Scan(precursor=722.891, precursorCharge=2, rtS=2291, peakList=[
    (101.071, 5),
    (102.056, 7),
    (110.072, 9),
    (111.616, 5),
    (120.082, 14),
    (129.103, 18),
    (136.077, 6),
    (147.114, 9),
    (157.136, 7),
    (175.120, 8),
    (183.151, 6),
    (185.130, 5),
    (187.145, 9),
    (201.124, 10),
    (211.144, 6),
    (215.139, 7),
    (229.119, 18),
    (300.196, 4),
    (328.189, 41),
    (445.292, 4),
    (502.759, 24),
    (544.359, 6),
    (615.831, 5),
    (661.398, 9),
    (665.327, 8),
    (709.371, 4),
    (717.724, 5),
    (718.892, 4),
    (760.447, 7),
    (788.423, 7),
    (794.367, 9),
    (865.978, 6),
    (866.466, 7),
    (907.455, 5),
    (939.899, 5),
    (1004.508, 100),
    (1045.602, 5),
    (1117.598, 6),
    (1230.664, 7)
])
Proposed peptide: IDVLPLEEDFVR
ID confidence: 99%
Competing matches: n/a
Formula: C66H105N15O21; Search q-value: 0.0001; Source protein: Copper-exporting P-type ATPase (DEACI_1058, A0A8S0Y287); Species: Acididesulfobacillus acetoxydans; Observed mass: 1443.767 Da; Residues whose order the peaks leave open: I1-D2, E8-V11
Labelled peaks: y8 (1004.508), b3 (328.189), y8^2 (502.759), b2 (229.119), Imm-F (120.082), a2 (201.124), y6 (794.367), y1 (175.120), y5 (665.327), Imm-E (102.056), y9 (1117.598), int LP-CO (183.151), int LP (211.144), y7 (907.455), a3 (300.196)

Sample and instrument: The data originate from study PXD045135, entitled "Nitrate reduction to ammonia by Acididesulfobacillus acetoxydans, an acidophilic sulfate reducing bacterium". The sample was taken from Acididesulfobacillus acetoxydans. The sample: strain: DSM 29876; material: cells; medium: anoxic basal medium with glycerol and yeast extract; time: mid-exponential phase; treatment: nitrate as electron acceptor (20 mM nitrate). The protease used was trypsin. The mass spectrometer used was Orbitrap Exploris 480, with HCD as the fragmentation method.